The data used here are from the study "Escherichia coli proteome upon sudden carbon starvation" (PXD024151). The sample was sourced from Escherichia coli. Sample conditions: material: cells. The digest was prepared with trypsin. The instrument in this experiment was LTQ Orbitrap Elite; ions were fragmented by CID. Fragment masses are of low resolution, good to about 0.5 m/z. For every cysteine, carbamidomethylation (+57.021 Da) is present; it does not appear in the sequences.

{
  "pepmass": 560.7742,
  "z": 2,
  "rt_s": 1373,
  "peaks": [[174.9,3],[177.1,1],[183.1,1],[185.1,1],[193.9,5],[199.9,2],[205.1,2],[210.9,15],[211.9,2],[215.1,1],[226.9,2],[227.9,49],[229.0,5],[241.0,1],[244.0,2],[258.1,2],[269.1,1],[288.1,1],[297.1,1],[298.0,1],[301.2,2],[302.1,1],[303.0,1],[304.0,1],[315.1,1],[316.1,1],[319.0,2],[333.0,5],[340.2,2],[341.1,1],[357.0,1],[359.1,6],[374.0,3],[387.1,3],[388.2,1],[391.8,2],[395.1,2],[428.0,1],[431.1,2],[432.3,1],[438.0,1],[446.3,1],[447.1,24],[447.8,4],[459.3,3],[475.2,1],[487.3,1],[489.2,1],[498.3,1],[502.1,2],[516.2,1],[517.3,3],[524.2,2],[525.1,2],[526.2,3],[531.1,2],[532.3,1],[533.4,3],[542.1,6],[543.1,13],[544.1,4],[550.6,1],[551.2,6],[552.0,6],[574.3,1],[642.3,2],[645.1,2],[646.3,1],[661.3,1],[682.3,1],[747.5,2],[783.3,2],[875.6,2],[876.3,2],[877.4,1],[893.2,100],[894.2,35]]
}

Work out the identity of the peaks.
{"174.9": "y1 +R", "893.2": "y8", "447.1": "y8++", "227.9": "b2 +VQ", "210.9": "b2-NH3", "894.2": "y8 13C"}

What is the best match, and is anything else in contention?
VQPNGTEGYR
Reliability: 0.95
Lower-ranked matches: none in contention

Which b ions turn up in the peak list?
b2.

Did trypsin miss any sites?
Zero missed sites.

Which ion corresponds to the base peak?
The peak at m/z 893.2 comes from y8, that is, the last 8 residues (PNGTEGYR), charge 1+.

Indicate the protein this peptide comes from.
Ribosomal RNA dihydrouridine synthase (rdsA, P37631), residues 326 to 335.